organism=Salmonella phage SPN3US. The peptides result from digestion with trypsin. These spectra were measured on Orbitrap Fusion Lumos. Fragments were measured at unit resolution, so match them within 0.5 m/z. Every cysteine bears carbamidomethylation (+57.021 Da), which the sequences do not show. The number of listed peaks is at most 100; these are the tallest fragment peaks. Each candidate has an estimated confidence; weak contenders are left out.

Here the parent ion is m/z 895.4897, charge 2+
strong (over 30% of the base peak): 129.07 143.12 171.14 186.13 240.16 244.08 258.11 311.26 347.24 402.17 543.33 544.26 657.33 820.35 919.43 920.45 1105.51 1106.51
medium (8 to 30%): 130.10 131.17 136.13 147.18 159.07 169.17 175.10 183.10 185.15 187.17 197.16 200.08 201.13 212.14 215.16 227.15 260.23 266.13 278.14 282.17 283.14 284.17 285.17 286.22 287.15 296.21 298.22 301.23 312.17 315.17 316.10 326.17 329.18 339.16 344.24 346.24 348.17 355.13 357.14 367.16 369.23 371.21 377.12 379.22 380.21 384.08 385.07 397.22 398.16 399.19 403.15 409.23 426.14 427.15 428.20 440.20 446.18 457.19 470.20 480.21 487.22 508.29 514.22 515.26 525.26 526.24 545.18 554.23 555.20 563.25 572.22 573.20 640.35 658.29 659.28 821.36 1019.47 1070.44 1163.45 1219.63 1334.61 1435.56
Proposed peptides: {"GISAQDISVVYNPVSIK": "99%"}
Modified residues: none; Elemental formula: C80H132N20O26; Error: +1.5 ppm; Matched intensity: 36%; Backbone bonds with an ion: 14 of 16; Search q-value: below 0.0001; Precursor neutral mass: 1788.965 Da; Residues the ladder does not order: G1-I2, S8-V9
Fragment matches: 543.33 -> y5, 143.12 -> a2, 240.16 -> b3-H2O, 347.24 -> y3, 919.43 -> y8, 311.26 -> b4-H2O, 1105.51 -> y10, 171.14 -> b2, 657.33 -> y6, 258.11 -> b3, 820.35 -> y7, 129.07 -> y1-H2O, 147.18 -> y1, 554.23 -> b6-H2O, 329.18 -> b4, 526.24 -> y5-NH3, 446.18 -> y4, 572.22 -> b6, 440.20 -> b5-NH3, 301.23 -> a4, 525.26 -> y5-H2O, 457.19 -> b5, 640.35 -> y6-NH3, 260.23 -> y2, 136.13 -> Imm-Y